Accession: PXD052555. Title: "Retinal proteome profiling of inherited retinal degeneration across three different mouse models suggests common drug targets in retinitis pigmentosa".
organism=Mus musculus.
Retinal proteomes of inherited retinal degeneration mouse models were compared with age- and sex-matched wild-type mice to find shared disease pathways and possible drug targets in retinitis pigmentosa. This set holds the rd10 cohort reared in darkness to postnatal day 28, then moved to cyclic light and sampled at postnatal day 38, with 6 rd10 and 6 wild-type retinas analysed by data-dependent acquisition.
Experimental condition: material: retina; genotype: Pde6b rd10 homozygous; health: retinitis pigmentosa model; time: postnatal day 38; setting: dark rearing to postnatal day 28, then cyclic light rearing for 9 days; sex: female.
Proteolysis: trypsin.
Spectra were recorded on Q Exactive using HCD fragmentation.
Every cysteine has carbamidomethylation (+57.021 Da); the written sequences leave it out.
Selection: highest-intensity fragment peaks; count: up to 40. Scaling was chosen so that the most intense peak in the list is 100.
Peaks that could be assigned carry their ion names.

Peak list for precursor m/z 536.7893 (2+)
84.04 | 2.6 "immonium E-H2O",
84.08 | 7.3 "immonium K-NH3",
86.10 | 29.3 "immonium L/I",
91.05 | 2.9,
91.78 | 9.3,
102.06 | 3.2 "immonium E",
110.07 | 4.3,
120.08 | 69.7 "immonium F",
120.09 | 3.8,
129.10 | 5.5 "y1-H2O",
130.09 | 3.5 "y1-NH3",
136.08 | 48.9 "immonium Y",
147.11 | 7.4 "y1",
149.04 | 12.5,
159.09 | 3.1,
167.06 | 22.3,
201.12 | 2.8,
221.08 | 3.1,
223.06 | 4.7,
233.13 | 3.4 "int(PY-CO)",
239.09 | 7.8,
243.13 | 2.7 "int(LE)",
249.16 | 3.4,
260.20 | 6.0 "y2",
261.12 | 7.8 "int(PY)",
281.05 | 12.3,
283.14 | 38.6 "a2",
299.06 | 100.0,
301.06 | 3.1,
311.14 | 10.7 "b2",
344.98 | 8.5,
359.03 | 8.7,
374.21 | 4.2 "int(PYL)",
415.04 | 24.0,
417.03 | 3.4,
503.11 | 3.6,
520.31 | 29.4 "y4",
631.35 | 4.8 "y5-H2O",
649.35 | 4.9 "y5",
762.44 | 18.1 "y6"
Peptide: FYLEPYLK [99%]
Formula: C55H77N9O13; Monoisotopic mass: 1071.5641 Da; Share of listed intensity explained: 56%; Bond coverage: 5 of 7; Protein's organism: Mus musculus; Stretches of unproven order: F1-Y2, P5-Y6